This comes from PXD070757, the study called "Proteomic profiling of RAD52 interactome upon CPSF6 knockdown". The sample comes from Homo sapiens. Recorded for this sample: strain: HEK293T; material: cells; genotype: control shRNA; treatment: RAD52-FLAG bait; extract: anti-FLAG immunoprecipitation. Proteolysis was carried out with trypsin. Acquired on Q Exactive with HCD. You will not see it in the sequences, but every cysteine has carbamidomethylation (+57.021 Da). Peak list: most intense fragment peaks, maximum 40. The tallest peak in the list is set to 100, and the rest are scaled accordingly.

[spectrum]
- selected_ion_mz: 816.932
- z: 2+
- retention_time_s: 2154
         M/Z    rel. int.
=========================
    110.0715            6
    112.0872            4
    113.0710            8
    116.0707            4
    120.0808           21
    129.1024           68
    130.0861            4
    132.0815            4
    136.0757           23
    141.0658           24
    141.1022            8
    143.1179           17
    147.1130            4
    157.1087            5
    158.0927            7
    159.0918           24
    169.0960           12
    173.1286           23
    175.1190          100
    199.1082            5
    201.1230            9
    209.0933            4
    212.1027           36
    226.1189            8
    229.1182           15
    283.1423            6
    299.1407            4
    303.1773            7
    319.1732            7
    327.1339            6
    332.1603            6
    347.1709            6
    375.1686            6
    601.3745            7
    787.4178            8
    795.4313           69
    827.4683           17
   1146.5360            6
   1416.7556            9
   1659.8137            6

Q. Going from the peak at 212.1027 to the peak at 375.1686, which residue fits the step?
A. Spacing 163.0659 -> tyrosine (Y), residue mass 163.0633.

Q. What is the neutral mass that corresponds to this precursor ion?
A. Applying (m/z − 1.00728) × 2 yields 1631.849 Da.

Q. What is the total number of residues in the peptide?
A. 13 residues long.

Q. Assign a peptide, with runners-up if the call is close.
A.
* (+43.01)-PAYFQRPENALKR | very likely, 85%
* something unlisted | long shot, 15%

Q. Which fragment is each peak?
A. 112.0872 is Imm-R-NH3, 113.0710 is a1+, 120.0808 is Imm-F, 136.0757 is Imm-Y, 141.0658 is b1+, 157.1087 is y1-H2O+, 158.0927 is y1-NH3+, 175.1190 is y1+, 212.1027 is b2+, 347.1709 is a3+, 375.1686 is b3+, 601.3745 is y5+, 827.4683 is y7+, 1146.5360 is b9+

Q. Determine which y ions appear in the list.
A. y1, y5 and y7.

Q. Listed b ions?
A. b1, b2, b3 and b9.

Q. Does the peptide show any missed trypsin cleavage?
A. Missed cleavage count: 1; located after K12.